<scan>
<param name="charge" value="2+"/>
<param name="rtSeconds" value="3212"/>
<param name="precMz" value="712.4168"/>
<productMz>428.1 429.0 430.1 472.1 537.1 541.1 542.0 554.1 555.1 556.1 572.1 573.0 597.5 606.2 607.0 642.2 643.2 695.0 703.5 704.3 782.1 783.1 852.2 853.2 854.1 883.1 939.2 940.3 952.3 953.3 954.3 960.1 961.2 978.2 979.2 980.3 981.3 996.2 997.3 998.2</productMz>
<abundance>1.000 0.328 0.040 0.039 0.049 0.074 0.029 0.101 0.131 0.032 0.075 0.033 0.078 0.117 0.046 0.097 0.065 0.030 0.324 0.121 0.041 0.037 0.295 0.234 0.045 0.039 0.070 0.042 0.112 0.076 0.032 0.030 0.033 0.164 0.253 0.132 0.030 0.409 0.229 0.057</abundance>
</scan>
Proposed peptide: VLNTGSPITIPVGR (0.99)
Modified residues: none; Molecular formula: C63H110N18O19; Share of listed intensity explained: 65%; Bond coverage: 6 of 13; Observed mass: 1422.819 Da; Order not shown by the fragments: V1-L2, N3-T4, P7-I8, I10-R14
Ion assignments: 428.1 [y4 or b4], 541.1 [y5], 542.0 [y5 13C], 554.1 [b6-H2O], 555.1 [b6-NH3], 556.1 [b6-NH3 13C], 572.1 [b6], 573.0 [b6 13C], 606.2 [y12(2+)], 642.2 [y6], 703.5 [precursor-H2O(2+)], 782.1 [b8], 852.2 [y8], 939.2 [y9], 940.3 [y9 13C], 979.2 [b10-NH3 or y10-NH3], 996.2 [y10], 997.3 [y10 13C]

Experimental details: enzyme=trypsin. Fragmentation method: CID. Fragment tolerance: 0.5 m/z.